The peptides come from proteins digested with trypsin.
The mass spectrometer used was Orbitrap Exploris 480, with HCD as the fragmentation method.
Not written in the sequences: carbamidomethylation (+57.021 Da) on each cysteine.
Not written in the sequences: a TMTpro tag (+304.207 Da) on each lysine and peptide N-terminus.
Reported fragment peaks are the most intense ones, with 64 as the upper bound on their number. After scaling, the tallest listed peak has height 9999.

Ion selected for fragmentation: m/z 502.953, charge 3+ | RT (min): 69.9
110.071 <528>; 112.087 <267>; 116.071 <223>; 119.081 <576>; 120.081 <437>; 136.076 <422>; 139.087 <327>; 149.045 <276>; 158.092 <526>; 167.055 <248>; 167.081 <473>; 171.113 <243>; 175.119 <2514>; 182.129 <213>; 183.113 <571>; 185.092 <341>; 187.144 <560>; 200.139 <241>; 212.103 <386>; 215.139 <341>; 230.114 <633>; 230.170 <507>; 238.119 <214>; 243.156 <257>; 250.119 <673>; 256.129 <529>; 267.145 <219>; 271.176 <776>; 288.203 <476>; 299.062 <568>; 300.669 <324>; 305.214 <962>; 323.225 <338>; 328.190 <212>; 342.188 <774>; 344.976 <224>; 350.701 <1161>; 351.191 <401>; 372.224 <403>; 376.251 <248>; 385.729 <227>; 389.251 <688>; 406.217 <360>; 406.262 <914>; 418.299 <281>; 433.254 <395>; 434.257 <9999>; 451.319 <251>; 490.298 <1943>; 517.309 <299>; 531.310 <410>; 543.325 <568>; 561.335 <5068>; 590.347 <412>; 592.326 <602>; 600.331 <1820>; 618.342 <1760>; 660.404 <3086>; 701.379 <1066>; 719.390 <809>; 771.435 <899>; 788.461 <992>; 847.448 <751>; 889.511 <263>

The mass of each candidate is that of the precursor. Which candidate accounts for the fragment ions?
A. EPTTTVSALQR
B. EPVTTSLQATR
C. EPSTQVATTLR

Option C. Matched b and y ions per candidate: 3 for A, 3 for B and 13 for C.

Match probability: 99%
Peaks accounted for:
| m/z | ion |
|---|---|
| 112.087 | imm. R-NH3 |
| 158.092 | y(1)-NH3+ |
| 167.081 | PS-H2O internal |
| 171.113 | VA internal |
| 175.119 | y(1)+ |
| 185.092 | PS internal |
| 187.144 | TL-CO internal |
| 212.103 | TQ-H2O internal |
| 215.139 | TL internal |
| 230.114 | TQ internal |
| 271.176 | y(2)-NH3+ |
| 288.203 | y(2)+ |
| 305.214 | tag ion |
| 372.224 | y(3)-NH3+ |
| 385.729 | y(7)-H2O++ |
| 389.251 | y(3)+ |
| 406.262 | a(1)+ |
| 434.257 | b(1)+ |
| 490.298 | y(4)+ |
| 531.310 | b(2)+ |
| 543.325 | y(5)-H2O+ |
| 561.335 | y(5)+ |
| 590.347 | a(3)+ |
| 600.331 | b(3)-H2O+ |
| 618.342 | b(3)+ |
| 660.404 | y(6)+ |
| 701.379 | b(4)-H2O+ |
| 719.390 | b(4)+ |
| 771.435 | y(7)-NH3+ |
| 788.461 | y(7)+ |
| 847.448 | b(5)+ |
| 889.511 | y(8)+ |